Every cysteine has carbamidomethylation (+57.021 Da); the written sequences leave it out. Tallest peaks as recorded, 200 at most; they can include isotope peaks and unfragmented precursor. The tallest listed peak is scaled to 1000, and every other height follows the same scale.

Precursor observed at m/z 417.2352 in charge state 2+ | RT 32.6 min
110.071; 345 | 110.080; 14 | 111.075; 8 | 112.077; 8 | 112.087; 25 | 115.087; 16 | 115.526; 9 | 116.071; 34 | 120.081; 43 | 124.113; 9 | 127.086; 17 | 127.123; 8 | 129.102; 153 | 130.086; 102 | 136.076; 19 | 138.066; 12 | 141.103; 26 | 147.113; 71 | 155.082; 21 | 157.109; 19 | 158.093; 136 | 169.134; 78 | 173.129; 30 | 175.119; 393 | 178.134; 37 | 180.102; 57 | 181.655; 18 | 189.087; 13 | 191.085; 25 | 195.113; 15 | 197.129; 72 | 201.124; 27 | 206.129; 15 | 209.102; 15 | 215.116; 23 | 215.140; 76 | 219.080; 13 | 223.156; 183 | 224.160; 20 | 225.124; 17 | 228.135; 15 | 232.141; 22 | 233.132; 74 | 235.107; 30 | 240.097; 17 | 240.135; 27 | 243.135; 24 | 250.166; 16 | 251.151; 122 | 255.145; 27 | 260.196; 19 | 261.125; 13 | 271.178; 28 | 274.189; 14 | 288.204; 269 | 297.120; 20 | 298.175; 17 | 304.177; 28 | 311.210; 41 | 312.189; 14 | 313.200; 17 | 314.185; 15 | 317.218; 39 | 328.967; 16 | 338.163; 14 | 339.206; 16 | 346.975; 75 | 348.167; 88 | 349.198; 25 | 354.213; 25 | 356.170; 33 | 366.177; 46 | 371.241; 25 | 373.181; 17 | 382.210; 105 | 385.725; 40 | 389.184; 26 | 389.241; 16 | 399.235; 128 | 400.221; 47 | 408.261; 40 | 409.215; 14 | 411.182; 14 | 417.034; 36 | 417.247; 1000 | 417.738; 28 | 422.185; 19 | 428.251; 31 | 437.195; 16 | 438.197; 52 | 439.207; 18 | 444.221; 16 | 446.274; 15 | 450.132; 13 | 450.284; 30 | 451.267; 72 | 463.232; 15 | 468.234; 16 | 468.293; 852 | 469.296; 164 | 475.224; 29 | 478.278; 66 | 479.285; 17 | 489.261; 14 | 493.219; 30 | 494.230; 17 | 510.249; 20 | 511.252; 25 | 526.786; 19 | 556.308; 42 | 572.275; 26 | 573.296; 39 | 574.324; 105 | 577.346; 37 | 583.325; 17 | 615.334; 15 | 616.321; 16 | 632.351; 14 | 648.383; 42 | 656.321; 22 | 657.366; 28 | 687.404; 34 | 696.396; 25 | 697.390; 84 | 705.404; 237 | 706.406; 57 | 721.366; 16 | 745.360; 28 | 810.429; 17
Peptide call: HLDPPVR [firm]
Chemical formula: C37H60N12O10
Calculated mass: 832.4555 Da
Error: +0.4 ppm
Cleavages seen: 5 of 6
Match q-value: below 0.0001
Fragment annotation:
468.293 → y_4
175.119 → y_1
110.071 → imm. H
223.156 → a_2
469.296 → y_4 M+1
158.093 → y_1-NH3
251.151 → b_2
348.167 → b_3-H2O
451.267 → y_4-NH3
366.177 → b_3
450.284 → y_4-H2O
354.213 → y_3-NH3
371.241 → y_3
112.087 → imm. R-NH3
224.160 → a_2 M+1
157.109 → y_1-H2O
583.325 → y_5
463.232 → b_4
274.189 → y_2
111.075 → imm. H M+1
Likely co-fragmented peptide: KGAVFVGR, charge 2, m/z 417.25; its peaks: y_2 232.141, y_4 478.278, y_5 577.346, y_6 648.383, y_7 705.404

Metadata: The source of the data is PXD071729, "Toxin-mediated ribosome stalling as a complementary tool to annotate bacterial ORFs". The material is from Mycobacterium tuberculosis H37Rv. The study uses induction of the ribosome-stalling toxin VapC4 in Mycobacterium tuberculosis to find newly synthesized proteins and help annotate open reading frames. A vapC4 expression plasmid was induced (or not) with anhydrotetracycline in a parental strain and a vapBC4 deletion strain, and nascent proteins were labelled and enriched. Digest: trypsin. Mass spectrometer used: Orbitrap Eclipse.